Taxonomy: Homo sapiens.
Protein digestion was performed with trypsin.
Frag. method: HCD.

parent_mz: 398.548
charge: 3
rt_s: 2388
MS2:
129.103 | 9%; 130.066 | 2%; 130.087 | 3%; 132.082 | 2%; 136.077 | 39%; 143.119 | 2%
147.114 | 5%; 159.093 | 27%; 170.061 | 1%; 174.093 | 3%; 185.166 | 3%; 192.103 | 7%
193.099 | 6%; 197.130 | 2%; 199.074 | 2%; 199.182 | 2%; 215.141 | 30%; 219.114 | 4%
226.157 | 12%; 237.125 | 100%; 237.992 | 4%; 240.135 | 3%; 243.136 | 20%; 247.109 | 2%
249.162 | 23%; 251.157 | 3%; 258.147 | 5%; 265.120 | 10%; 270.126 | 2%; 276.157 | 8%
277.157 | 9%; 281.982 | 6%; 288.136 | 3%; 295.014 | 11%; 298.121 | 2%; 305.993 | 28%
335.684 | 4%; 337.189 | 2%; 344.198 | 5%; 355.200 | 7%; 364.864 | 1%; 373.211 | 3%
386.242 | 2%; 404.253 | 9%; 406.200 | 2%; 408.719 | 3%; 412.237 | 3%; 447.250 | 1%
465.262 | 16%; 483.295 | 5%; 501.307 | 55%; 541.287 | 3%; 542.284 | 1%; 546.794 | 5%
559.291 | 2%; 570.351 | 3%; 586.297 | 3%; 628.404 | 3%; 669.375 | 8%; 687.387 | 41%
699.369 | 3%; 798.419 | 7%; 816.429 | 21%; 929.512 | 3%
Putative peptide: TYLEWPKEK (0.99)
Formula: C57H84N12O16 | Calculated mass: 1192.6128 Da | Explained intensity: 81% | From protein: Toll-like receptor 1 (TLR1, Q15399) | Residues: 754-762 | Protein's organism: Homo sapiens | Precursor neutral mass: 1192.622 Da | Residues the ladder does not order: none
Peaks accounted for:
ion	m/z
y1-H2O	129.103
y1-NH3	130.087
imm Y	136.077
y1	147.114
imm W	159.093
internal LE-CO	215.141
internal PK	226.157
a2	237.125
internal LE	243.136
b2-H2O	247.109
internal YL-CO	249.162
y4++	251.157
y2-H2O	258.147
b2	265.120
y2	276.157
internal YL	277.157
y5-NH3++	335.684
internal PKE-H2O	337.189
y5++	344.198
internal PKE	355.200
y8+++	364.864
y3-H2O	386.242
y3	404.253
internal YLE	406.200
y6++	408.719
internal WPK	412.237
y7++	465.262
y4-H2O	483.295
y4	501.307
y8++	546.794
y5-H2O	669.375
y5	687.387
y6-H2O	798.419
y6	816.429
y7	929.512